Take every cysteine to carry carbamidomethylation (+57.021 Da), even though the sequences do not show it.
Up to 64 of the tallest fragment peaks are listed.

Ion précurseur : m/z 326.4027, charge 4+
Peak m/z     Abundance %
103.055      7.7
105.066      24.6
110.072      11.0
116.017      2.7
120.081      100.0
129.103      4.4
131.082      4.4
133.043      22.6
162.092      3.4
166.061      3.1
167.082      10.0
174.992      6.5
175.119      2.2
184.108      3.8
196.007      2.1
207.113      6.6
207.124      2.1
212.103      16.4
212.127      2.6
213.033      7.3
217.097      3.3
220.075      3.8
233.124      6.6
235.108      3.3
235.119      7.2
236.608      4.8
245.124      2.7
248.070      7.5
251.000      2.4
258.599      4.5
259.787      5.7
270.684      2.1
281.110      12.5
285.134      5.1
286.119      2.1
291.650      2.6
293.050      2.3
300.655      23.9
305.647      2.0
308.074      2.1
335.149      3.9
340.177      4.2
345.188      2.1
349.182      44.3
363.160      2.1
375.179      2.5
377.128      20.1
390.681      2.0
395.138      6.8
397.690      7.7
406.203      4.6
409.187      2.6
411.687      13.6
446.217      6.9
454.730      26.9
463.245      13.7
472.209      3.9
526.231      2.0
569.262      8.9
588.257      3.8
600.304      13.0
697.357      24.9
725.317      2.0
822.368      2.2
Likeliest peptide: FSCPNPHCRK
ID confidence: near certain, 99%
Other candidates: none in contention
Calculated monoisotopic mass: 1301.5757 Da | Precursor mass error: +4.6 ppm | Explained intensity: 70% | Bonds covered: 6 of 9 | Source protein: E3 ubiquitin-protein ligase RNF216 (RNF216, Q9NWF9) | Species: Homo sapiens | Precursor neutral mass: 1301.582 Da
Peak assignments:
ion	m/z
immonium H	110.072
immonium F	120.081
y1-H2O	129.103
immonium C(cam)	133.043
PN-CO internal	184.108
a2	207.113
PH-CO internal	207.124
PN internal	212.103
b2-H2O	217.097
SC-CO internal	220.075
y5+++	233.124
b2	235.108
PH internal	235.119
SC internal	248.070
y4++	300.655
y5++	349.182
b3-H2O	377.128
b3	395.138
y6-NH3++	397.690
y6++	406.203
y3-NH3	446.217
y7++	454.730
y3	463.245
y8-NH3++	526.231
y9-H2O++	569.262
y4	600.304
y5	697.357

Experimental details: The sample was obtained from Homo sapiens. Sample details: strain: U2OS; material: cells; method: Q Exactive HF; fraction: F6. Cleavage enzyme: trypsin. Which fragmentation method? HCD.